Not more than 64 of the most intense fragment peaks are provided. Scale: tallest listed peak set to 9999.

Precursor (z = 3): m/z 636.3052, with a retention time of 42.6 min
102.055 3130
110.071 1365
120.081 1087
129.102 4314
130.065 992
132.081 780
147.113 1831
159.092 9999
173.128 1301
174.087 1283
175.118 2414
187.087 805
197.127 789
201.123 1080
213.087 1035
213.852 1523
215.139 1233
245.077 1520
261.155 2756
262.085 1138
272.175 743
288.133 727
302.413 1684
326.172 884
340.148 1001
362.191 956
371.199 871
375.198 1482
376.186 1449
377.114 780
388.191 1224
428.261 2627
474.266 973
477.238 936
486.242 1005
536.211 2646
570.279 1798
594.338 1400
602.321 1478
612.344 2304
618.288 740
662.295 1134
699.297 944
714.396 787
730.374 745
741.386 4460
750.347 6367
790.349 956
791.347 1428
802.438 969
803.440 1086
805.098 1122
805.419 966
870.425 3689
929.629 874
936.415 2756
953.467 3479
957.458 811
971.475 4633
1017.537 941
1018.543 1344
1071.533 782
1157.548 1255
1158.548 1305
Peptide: RLASPSEETWITC[Carbamidomethyl]DNK (near certain, 99%)
Mass error: +2.5 ppm; Intensity explained: 64%; Bonds covered: 10 of 15; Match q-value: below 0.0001; Protein match: Scavenger receptor cysteine-rich type 1 protein M130 (CD163, Q86VB7); Position in protein: 913-928; Protein's organism: Homo sapiens; Neutral mass: 1905.894 Da; Order not fixed by the main ion series: R1-S4, P5-S6, I11-T12
Assigned peaks:
- immonium E, 102.055
- y1-H2O, 129.102
- y1, 147.113
- immonium W, 159.092
- IT-H2O internal, 197.127
- IT internal, 215.139
- y2, 261.155
- TC[Carbamidomethyl] internal, 262.085
- TW internal, 288.133
- b7-H2O++, 362.191
- b7++, 371.199
- y3, 376.186
- TC[Carbamidomethyl]D internal, 377.114
- b4, 428.261
- b9-H2O++, 477.238
- b9++, 486.242
- y4, 536.211
- b10-H2O++, 570.279
- b6-H2O, 594.338
- b6, 612.344
- b7, 741.386
- y6, 750.347
- b8, 870.425
- y7, 936.415
- b9-H2O, 953.467
- b9, 971.475
- b10, 1157.548
- b10 iso1, 1158.548

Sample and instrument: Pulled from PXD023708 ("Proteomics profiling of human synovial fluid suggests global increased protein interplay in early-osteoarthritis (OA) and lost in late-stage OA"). Sample source (organism): Homo sapiens. The peptides come from proteins digested with trypsin. The measurements used Q Exactive HF-X as the mass spectrometer and HCD for fragmentation.